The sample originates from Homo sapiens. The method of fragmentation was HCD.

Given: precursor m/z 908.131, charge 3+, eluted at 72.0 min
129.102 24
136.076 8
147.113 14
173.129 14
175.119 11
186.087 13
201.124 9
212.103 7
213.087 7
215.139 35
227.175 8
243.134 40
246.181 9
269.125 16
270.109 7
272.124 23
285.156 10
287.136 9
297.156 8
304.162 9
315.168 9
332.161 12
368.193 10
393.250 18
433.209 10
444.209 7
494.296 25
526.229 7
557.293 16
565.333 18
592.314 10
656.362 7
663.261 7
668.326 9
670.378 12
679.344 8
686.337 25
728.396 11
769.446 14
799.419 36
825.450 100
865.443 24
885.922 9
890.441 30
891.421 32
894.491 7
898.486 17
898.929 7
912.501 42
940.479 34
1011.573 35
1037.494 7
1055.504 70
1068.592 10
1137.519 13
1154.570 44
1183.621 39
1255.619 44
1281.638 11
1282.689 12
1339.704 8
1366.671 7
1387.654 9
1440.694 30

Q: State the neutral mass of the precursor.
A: 2721.371 Da, from (m/z − 1.00728) × 3.

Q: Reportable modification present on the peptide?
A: No modification to report.

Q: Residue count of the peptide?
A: Number of residues: 25.

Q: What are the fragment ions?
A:
825.45,y7
1055.50,y9
1154.57,y10
1255.62,y11
912.50,b8
243.13,b2
1183.62,b11
799.42,b7
215.14,a2
1011.57,b9
940.48,y8
1440.69,y13
494.30,y4
686.34,b6
129.10,y1-H2O
272.12,internal VGD
565.33,y5
393.25,y3
557.29,b5
269.13,internal GQT-H2O
147.11,y1
173.13,internal TV-CO
186.09,internal GQ
332.16,internal PYA
1282.69,b12
728.40,y6
433.21,internal PYAT
1068.59,b10
592.31,b11²⁺
285.16,internal VGQ
668.33,b6-H2O
201.12,internal TV
287.14,internal GQT
246.18,y2
315.17,internal EGK
136.08,immonium Y
297.16,internal EGK-H2O
1339.70,b13
679.34,internal PYATFV
227.18,internal IL
1037.49,y9-H2O
894.49,b8-H2O
213.09,internal DP
444.21,internal EEGK

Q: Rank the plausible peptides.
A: LEEGKEILVGDVGQTVDDPYATFVK
Match probability: 99%

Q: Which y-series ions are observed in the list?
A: y1, y2, y3, y4, y5, y6, y7, y8, y9, y10, y11 and y13.

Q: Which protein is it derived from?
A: Cofilin-1 (CFL1, P23528), residues 49 to 73.

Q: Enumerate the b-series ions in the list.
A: b2, b5, b6, b7, b8, b9, b10, b11, b12 and b13.

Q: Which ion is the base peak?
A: Ion: y7. m/z: 825.450. Corresponds to the last 7 residues (PYATFVK), charge 1+.